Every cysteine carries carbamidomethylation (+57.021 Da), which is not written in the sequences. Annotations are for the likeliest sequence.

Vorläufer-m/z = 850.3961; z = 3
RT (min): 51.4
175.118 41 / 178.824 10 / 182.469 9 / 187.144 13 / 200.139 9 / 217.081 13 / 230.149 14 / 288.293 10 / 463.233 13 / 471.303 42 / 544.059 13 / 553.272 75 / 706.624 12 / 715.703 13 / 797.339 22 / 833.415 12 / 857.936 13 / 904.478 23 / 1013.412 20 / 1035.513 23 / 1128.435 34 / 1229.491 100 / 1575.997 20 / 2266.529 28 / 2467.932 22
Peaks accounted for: y1 at 175.118; b2 at 200.139; int. DT at 217.081; y4 at 553.272; y6 at 797.339; b8 at 904.478; y8 at 1013.412; y9 at 1128.435; y10 at 1229.491
Plausible peptides:
1) KAYSNINLSDTLTDTDEDYSQR (90%)
Molecular formula: C106H165N29O44 | Intensity explained: 56% | Bond coverage: 8 of 21 | Taxon: Schistosoma mansoni | Order not shown by the fragments: K1-A2, Y3-L8, S9-L12, T15-D16, E17-D18, Y19-Q21

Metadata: The specimen is from Schistosoma mansoni. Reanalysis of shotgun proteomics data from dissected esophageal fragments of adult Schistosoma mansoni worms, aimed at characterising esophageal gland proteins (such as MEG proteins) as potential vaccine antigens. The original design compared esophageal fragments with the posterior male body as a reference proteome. Experimental condition: material: esophageal fragment of adult worm; time: adult, 45 days after mouse infection. The protease here was trypsin. Mass spectrometer used: Q Exactive HF.